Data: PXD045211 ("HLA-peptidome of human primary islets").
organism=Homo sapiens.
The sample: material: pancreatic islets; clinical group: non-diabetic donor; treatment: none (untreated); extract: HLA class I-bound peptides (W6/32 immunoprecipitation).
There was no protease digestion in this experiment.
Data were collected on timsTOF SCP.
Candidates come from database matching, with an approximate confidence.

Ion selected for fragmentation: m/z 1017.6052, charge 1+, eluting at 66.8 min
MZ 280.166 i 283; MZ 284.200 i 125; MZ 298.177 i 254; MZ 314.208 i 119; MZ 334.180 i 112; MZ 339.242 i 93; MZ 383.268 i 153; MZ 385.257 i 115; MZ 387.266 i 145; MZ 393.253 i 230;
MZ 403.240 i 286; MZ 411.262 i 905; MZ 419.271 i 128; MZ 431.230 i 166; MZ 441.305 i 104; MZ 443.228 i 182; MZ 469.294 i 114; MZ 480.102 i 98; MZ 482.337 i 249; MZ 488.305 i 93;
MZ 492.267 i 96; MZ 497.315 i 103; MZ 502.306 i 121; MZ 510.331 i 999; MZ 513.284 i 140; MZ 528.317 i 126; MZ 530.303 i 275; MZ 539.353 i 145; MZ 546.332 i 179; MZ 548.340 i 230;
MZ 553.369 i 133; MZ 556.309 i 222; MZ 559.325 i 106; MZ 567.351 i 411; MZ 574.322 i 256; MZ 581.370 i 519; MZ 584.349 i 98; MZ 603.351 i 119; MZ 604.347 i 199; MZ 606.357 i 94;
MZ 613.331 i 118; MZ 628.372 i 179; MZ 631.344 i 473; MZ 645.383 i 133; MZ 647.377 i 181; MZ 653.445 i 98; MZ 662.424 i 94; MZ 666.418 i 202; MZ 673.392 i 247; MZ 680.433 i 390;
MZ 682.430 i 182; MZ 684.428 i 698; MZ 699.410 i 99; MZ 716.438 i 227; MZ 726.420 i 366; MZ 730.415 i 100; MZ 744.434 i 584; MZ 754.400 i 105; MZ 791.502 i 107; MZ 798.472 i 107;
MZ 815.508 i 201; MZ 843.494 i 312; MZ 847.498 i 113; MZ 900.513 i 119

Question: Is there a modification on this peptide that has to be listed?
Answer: No, none to report.

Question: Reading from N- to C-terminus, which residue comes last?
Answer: Valine [V].

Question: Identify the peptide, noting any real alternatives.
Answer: GLYPVTLVGV
Reliability: very strong, 99%
Could also be: none

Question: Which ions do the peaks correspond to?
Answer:
* 280.166 = internal PVT-H2O
* 298.177 = internal PVT
* 314.208 = internal VTL
* 334.180 = b3
* 387.266 = y4
* 403.240 = a4
* 411.262 = internal PVTL
* 431.230 = b4
* 488.305 = y5
* 502.306 = a5
* 510.331 = internal PVTLV
* 530.303 = b5
* 567.351 = internal PVTLVG
* 603.351 = a6
* 613.331 = b6-H2O
* 631.344 = b6
* 666.418 = y7-H2O
* 684.428 = y7
* 716.438 = a7
* 726.420 = b7-H2O
* 744.434 = b7
* 815.508 = a8
* 843.494 = b8
* 847.498 = y8
* 900.513 = b9

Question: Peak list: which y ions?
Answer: y4, y5, y7 and y8.